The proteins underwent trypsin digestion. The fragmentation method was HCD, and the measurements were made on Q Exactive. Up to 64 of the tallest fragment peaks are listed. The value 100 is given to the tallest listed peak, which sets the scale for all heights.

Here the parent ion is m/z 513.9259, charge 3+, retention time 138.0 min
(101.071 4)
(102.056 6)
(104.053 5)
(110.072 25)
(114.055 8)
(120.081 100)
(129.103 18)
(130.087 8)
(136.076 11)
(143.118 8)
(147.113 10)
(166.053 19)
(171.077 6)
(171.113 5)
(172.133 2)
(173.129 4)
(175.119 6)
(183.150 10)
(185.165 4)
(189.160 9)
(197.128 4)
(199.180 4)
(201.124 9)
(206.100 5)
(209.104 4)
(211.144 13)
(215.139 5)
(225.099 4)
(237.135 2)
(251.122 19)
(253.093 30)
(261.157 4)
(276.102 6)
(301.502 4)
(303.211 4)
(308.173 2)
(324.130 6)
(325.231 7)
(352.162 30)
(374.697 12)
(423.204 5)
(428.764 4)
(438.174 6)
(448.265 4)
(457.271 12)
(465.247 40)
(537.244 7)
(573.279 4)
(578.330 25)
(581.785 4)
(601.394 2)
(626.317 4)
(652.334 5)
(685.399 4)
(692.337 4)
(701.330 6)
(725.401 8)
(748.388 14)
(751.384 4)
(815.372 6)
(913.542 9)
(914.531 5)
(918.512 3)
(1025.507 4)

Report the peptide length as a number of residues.
13 amino acid residues.

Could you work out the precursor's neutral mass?
1538.756 Da [(m/z − 1.00728) × 3].

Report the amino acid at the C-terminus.
Methionine, written M.

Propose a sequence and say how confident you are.
DHVLLFNDAHVLM[+15.9949] [0.99]

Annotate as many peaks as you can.
102.056: y1-CH4SO, 104.053: Imm-M, 110.072: Imm-H, 120.081: Imm-F, 166.053: y1, 209.104: int. AH, 215.139: y2-CH4SO, 225.099: a2, 237.135: int. HV, 253.093: b2, 308.173: int. AHV, 324.130: int. DAH, 352.162: b3, 438.174: int. NDAH, 465.247: b4, 573.279: b10-NH3^2, 578.330: b5, 581.785: b10^2, 701.330: y6, 725.401: b6, 815.372: y7, 1025.507: b9

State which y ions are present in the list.
y1, y6 and y7.

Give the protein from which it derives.
Tetratricopeptide repeat protein 38 (TTC38L, A0A8V1A0G9, Gallus gallus), residues 323 to 335; number of other genes with the same peptide: 1.

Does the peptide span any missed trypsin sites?
Zero missed sites.

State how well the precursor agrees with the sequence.
Error +0.5 ppm vs. calculated m/z 513.9257.